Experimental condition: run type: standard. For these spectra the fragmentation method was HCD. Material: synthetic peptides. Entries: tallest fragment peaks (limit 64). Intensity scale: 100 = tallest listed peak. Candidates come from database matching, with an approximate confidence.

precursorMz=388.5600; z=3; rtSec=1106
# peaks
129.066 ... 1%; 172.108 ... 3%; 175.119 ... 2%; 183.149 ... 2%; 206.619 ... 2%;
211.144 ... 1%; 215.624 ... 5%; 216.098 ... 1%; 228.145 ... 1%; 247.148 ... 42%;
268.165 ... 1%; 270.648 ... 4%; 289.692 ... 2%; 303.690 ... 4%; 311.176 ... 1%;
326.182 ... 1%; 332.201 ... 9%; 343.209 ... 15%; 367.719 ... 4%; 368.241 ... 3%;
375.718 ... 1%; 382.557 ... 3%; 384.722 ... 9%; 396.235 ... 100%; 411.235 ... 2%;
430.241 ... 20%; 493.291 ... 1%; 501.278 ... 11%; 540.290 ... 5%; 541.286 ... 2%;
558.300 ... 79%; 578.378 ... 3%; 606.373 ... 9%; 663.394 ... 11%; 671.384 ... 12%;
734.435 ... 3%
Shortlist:
- RAPAPLGASPAR (99%)
Modified residues: none | Molecular formula: C50H86N18O14 | Mass error: +0.9 ppm | Matched intensity: 99% | Neutral mass: 1162.658 Da | Stretches of unproven order: R1-A2, P3-A4, P10-A11
Annotation:
- 129.066: internal-GA
- 172.108: y3 2+
- 175.119: y1
- 183.149: internal-PL-CO
- 206.619: y4-H2O 2+
- 211.144: internal-PL
- 215.624: y4 2+
- 216.098: internal-GAS
- 228.145: b2
- 247.148: b5 2+
- 268.165: internal-PLG
- 270.648: y6-H2O 2+
- 303.690: b6 2+
- 326.182: y3-NH3
- 332.201: b7 2+
- 343.209: y3
- 367.719: b8 2+
- 368.241: a4
- 375.718: y8-H2O 2+
- 382.557: prec-H2O 3+
- 384.722: y8 2+
- 396.235: b4
- 411.235: b9 2+
- 430.241: y4
- 493.291: b5
- 501.278: y5
- 540.290: y6-H2O
- 558.300: y6
- 578.378: a6
- 606.373: b6
- 663.394: b7
- 671.384: y7
- 734.435: b8